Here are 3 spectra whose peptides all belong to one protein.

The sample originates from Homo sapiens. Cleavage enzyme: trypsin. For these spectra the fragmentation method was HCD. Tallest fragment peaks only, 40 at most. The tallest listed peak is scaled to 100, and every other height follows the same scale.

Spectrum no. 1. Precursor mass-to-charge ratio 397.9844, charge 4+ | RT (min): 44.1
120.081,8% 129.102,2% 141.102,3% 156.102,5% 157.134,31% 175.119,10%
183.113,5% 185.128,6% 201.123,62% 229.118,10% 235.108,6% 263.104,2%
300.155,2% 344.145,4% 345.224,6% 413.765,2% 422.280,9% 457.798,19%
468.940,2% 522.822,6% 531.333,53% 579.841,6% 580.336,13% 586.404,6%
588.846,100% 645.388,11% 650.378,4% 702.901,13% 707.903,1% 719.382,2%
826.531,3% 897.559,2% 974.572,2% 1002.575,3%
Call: ALDIDFATRKIAVR
Certainty: 99%
Runners-up: none in contention
Peak assignments:
120.081,8% [Imm-F] 129.102,2% [none] 141.102,3% [none] 156.102,5% [none] 157.134,31% [a2] 175.119,10% [y1]
183.113,5% [none] 185.128,6% [b2] 201.123,62% [int(LD-CO)] 229.118,10% [int(LD)] 235.108,6% [int(DF-CO)] 263.104,2% [int(DF)]
300.155,2% [b3] 344.145,4% [int(DID)] 345.224,6% [y3] 413.765,2% [y7-NH3²⁺] 422.280,9% [y7²⁺] 457.798,19% [y8²⁺]
468.940,2% [y12³⁺] 522.822,6% [y9-NH3²⁺] 531.333,53% [y9²⁺] 579.841,6% [y10-H2O²⁺] 580.336,13% [y10-NH3²⁺] 586.404,6% [y5]
588.846,100% [y10²⁺] 645.388,11% [y11²⁺] 650.378,4% [none] 702.901,13% [y12²⁺] 707.903,1% [b13²⁺] 719.382,2% [none]
826.531,3% [y7-NH3] 897.559,2% [y8-NH3] 974.572,2% [none] 1002.575,3% [none]

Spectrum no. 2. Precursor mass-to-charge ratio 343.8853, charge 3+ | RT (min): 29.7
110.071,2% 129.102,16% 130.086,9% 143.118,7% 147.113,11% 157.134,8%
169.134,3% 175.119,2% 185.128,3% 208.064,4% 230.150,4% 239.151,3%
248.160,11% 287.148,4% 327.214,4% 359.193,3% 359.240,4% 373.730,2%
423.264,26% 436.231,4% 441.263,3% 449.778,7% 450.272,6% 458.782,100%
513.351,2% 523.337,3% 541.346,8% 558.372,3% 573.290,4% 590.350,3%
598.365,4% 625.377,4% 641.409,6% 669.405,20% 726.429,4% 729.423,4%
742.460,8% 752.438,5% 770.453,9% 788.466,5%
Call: IAVRLTQTK
Certainty: 99%
Runners-up: none in contention
Peak assignments:
110.071,2% [none] 129.102,16% [y1-H2O] 130.086,9% [y1-NH3] 143.118,7% [none] 147.113,11% [y1] 157.134,8% [a2]
169.134,3% [none] 175.119,2% [none] 185.128,3% [b2] 208.064,4% [none] 230.150,4% [y2-H2O] 239.151,3% [none]
248.160,11% [y2] 287.148,4% [none] 327.214,4% [int(AVR)] 359.193,3% [y3-NH3] 359.240,4% [none] 373.730,2% [y6²⁺]
423.264,26% [y7²⁺] 436.231,4% [none] 441.263,3% [none] 449.778,7% [y8-H2O²⁺] 450.272,6% [y8-NH3²⁺] 458.782,100% [y8²⁺]
513.351,2% [none] 523.337,3% [none] 541.346,8% [none] 558.372,3% [none] 573.290,4% [none] 590.350,3% [y5]
598.365,4% [none] 625.377,4% [none] 641.409,6% [none] 669.405,20% [none] 726.429,4% [none] 729.423,4% [y6-NH3]
742.460,8% [none] 752.438,5% [none] 770.453,9% [none] 788.466,5% [none]

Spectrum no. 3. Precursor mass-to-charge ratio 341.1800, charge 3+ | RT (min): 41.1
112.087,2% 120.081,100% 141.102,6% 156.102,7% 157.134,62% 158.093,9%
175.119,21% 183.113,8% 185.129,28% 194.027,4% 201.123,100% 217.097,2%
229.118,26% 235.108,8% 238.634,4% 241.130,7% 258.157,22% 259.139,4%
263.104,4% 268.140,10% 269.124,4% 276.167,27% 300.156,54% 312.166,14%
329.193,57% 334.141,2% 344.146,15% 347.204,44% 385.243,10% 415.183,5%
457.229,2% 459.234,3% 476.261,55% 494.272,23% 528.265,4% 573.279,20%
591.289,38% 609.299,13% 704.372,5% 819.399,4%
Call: ALDIDFATR
Certainty: 90%
Runners-up: none in contention
Peak assignments:
112.087,2% [Imm-R-NH3] 120.081,100% [Imm-F] 141.102,6% [none] 156.102,7% [none] 157.134,62% [a2] 158.093,9% [y1-NH3]
175.119,21% [y1] 183.113,8% [none] 185.129,28% [b2] 194.027,4% [none] 201.123,100% [int(LD-CO)] 217.097,2% [none]
229.118,26% [int(LD)] 235.108,8% [int(DF-CO)] 238.634,4% [y4-H2O²⁺] 241.130,7% [none] 258.157,22% [y2-H2O] 259.139,4% [y2-NH3]
263.104,4% [int(DF)] 268.140,10% [none] 269.124,4% [none] 276.167,27% [y2] 300.156,54% [b3] 312.166,14% [none]
329.193,57% [y3-H2O] 334.141,2% [int(DFA)] 344.146,15% [int(DID)] 347.204,44% [y3] 385.243,10% [none] 415.183,5% [none]
457.229,2% [int(LDID)] 459.234,3% [none] 476.261,55% [y4-H2O] 494.272,23% [y4] 528.265,4% [b5] 573.279,20% [none]
591.289,38% [y5-H2O] 609.299,13% [y5] 704.372,5% [y6-H2O] 819.399,4% [y7-H2O]

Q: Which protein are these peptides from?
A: Retinol-binding protein 2 (RBP2, P50120).

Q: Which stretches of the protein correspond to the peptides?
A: ALDIDFATR (23-31), ALDIDFATRKIAVR (23-36), IAVRLTQTK (33-41).

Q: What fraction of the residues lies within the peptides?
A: Coverage = 19/134 residues = 14%.